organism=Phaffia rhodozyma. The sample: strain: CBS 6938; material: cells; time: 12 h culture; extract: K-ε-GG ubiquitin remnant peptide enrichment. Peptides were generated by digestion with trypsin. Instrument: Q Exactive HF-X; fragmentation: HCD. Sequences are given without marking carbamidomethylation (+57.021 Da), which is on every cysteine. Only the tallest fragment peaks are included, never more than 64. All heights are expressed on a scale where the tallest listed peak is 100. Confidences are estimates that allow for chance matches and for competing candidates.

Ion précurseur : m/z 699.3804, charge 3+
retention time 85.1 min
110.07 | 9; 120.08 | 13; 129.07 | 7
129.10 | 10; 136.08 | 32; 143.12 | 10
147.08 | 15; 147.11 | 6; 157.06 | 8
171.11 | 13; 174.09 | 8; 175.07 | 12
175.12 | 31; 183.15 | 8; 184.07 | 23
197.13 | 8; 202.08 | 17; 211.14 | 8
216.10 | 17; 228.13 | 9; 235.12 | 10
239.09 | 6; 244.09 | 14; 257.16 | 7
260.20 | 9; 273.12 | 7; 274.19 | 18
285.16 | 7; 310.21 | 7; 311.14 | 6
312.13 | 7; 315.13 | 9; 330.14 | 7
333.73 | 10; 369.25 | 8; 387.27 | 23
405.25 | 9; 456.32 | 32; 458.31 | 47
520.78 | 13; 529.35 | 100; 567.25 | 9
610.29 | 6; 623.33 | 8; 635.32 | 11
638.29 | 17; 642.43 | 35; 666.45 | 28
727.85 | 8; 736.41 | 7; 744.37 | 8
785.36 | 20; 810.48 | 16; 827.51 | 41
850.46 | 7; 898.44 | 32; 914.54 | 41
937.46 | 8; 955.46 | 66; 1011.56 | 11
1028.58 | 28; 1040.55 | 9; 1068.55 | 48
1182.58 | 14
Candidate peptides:
- SSSAPHAFLGINSQGLAAIVR (prob. 99%)
Molecular formula: C92H150N28O28; Calculated monoisotopic mass: 2095.1174 Da; Explained intensity: 79%; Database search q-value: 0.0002; Protein: Phospho-2-dehydro-3-deoxyheptonate aldolase (A0A0F7SXN0); Location: 199-219; Taxon: Phaffia rhodozyma; Observed mass: 2095.119 Da; Order taken from the database: S3-H6, Q14-G15
Assignments:
175.12,y1+
274.19,y2+
387.27,y3+
458.31,y4+
529.35,y5+
642.43,y6+
827.51,y8+
914.54,y9+
1028.58,y10+
175.07,b2+
567.25,b6+
638.29,b7+
785.36,b8+
898.44,b9+
955.46,b10+
1068.55,b11+
1182.58,b12+
635.32,b13++
727.85,b15++
257.16,y2-NH3+
810.48,y8-NH3+
1011.56,y10-NH3+
157.06,b2-H2O+
244.09,b3-H2O+
315.13,b4-H2O+
147.08,a2+
610.29,a7+
1040.55,a11+
143.12,int LG-CO
171.11,int LG
174.09,int NS-CO
184.07,int NS-H2O
202.08,int NS
216.10,int SQ
228.13,int IN
235.12,int PH
273.12,int SQG
285.16,int GIN
312.13,int NSQ-H2O
330.14,int NSQ
369.25,int LAAI
623.33,int PHAFLG
110.07,immonium H
120.08,immonium F